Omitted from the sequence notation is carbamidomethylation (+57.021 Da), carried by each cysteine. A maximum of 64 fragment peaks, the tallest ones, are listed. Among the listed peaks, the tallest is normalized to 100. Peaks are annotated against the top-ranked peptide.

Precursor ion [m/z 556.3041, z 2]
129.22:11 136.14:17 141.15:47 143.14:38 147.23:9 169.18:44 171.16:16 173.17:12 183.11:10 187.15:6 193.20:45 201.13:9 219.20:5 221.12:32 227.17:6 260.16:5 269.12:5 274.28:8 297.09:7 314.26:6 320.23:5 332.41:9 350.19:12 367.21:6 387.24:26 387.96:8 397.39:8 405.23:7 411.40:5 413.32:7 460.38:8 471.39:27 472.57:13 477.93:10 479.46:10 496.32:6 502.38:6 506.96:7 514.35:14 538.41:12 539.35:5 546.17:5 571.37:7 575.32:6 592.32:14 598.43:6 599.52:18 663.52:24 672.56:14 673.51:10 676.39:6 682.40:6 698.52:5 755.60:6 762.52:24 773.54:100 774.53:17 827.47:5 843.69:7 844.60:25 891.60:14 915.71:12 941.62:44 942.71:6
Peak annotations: y1 at 147.23, y2 at 260.16, y4 at 460.38, y5 at 575.32, y6 at 676.39, y7 at 773.54, y7^2 at 387.24, y8 at 844.60, y9 at 941.62, y9^2 at 471.39, b2 at 171.16, y1-H2O at 129.22, y7-H2O at 755.60, y8-NH3 at 827.47, a2 at 143.14, y7 isotope at 774.53, y9 isotope at 942.71
Sequence: AVPAPTDAELK
Conf.: 99%
Could also be: none close
PTMs: none | Explained intensity: 38% | Bonds covered: 8 of 10 | Source protein: peptidylprolyl isomerase (DR_0071, Q9RY79) | Species: Deinococcus radiodurans | Neutral mass: 1110.594 Da | Order not fixed by the main ion series: A1-V2, A8-E9

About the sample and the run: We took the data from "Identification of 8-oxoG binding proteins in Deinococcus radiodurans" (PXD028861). Origin (species): Deinococcus radiodurans R1 = ATCC 13939 = DSM 20539. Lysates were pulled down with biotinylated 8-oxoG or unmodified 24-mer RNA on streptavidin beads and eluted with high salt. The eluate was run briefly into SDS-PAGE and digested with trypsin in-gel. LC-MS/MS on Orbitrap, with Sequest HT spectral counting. Conditions of this sample: strain: R1 (ATCC 13939); material: whole-cell lysate; genotype: wild type; treatment: 8-oxoG-modified RNA bait; medium: TGY; time: harvested at OD600 0.8; extract: RNA affinity pull-down eluate. Digestion was done with trypsin. Fragmented using HCD. Fragment m/z values are accurate only to about 0.5.